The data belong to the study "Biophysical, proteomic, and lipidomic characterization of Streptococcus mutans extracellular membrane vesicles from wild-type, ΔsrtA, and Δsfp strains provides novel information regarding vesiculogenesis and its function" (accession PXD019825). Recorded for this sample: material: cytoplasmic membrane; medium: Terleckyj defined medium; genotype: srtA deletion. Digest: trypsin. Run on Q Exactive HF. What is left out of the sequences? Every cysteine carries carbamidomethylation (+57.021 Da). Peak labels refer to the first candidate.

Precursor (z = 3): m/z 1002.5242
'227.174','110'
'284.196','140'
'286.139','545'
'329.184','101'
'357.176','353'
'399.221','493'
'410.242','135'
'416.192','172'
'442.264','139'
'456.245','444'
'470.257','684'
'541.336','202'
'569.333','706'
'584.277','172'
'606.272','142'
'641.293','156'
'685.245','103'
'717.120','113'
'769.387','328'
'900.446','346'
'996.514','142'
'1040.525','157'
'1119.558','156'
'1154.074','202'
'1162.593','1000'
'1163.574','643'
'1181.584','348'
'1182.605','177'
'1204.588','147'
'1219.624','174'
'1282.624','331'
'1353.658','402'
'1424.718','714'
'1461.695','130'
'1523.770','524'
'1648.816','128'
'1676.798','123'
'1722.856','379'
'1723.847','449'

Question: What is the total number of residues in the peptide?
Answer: Length: 29 residues.

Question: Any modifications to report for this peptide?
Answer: No, none.

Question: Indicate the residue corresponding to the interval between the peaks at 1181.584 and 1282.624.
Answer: A difference of 101.040 is observed; it matches threonine (T), residue mass 101.048.

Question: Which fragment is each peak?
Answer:
m/z 641.293: y5+
m/z 769.387: y6+ +K
m/z 996.514: y8+ +NI
m/z 1181.584: y10+ +GQ
m/z 1282.624: y11+ +T
m/z 1353.658: y12+ +A
m/z 1424.718: y13+ +A
m/z 1523.770: y14+ +V
m/z 1722.856: y16+ +AQ
m/z 1040.525: y20++
m/z 1162.593: y22++ +PF
m/z 286.139: b3+ +GDI
m/z 399.221: b4+ +I
m/z 470.257: b5+ +A
m/z 569.333: b6+ +V
m/z 1163.574: y10-H2O+
m/z 1154.074: y22-NH3++
m/z 442.264: a5+
m/z 541.336: a6+
m/z 227.174: int(II)
m/z 284.196: int(IAV)
m/z 416.192: int(PFGN)
m/z 1723.847: y16+ iso1

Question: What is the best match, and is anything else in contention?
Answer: GDIIAVLPFGNSVAQVAATGQNIKDMFTK (prob. 90%)

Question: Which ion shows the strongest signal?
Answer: m/z 1162.593: y22++, the last 22 residues (PFGNSVAQVAATGQNIKDMFTK), charge 2+.